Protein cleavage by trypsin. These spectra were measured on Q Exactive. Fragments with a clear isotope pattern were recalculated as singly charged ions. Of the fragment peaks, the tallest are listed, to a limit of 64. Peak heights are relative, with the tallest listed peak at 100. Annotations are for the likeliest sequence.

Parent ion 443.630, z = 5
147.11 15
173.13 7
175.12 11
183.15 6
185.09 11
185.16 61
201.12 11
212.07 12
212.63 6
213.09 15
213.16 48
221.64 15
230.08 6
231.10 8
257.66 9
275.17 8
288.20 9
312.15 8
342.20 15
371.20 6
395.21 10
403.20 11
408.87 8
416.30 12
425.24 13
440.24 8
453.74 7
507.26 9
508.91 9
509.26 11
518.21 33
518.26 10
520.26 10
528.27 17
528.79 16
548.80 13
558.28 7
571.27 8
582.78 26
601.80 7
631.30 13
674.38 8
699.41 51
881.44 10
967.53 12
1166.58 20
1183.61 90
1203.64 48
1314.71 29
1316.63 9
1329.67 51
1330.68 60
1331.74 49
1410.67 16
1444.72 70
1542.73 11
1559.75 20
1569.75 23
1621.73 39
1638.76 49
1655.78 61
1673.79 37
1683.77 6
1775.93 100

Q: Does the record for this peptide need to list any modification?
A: No, there is none to report.

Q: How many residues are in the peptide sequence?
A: It has 18 residues.

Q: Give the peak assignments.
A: y1 = 147.11, y3 = 416.30, y5 = 674.38, y7 = 967.53, y8 2+ = 548.80, y9 = 1183.61, y9 3+ = 395.21, y10 = 1330.68, y11 = 1444.72, y12 3+ = 520.26, y13 3+ = 558.28, b2 = 213.16, b3 = 342.20, y9-NH3 = 1166.58, y13-NH3 = 1655.78, b4-H2O = 425.24, a2 = 185.16

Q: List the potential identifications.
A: LVETVNNNFSERHEEIRK
Confidence: 0.99
Close rivals: nothing close

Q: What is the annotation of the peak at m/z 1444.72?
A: m/z 1444.72 is due to y11, that is, the last 11 residues (NFSERHEEIRK), charge 1+.